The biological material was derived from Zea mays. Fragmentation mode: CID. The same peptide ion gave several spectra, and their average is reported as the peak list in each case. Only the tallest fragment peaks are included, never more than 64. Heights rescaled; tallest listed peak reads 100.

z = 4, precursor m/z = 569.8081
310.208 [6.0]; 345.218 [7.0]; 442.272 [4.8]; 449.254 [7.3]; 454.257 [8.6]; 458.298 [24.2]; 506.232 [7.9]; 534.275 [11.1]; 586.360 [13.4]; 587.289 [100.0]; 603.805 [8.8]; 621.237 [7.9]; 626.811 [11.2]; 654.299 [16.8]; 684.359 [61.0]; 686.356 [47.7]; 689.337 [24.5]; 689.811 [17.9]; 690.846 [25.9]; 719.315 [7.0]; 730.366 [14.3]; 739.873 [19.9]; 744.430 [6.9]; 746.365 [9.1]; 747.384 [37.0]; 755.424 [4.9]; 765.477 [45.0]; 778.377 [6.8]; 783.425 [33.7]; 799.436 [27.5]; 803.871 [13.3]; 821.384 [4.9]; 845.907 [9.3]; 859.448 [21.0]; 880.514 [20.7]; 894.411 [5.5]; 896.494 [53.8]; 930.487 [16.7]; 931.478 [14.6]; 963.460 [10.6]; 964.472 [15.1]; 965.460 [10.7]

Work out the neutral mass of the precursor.
A neutral mass of 2275.203 Da follows from (m/z − 1.00728) × 4.

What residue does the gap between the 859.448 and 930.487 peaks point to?
The gap is 71.039, which matches alanine (A), residue mass 71.037.

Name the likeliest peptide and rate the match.
KNNLVDVLQGQHADASQLVAR
How sure: secure, 99%

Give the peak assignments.
345.218	y3 +VAR
458.298	y4 +L
586.360	y5 +Q
744.430	y7 +AS
859.448	y8 +D
930.487	y9 +A
534.275	y10^2 +H
626.811	y12^2 +GQ
690.846	y13^2 +Q
747.384	y14^2 +L
684.359	b6
783.425	b7 +V
896.494	b8 +L
845.907	b16^2
755.424	a7
931.478	y9 M+1

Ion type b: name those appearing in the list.
b6, b7, b8 and b16.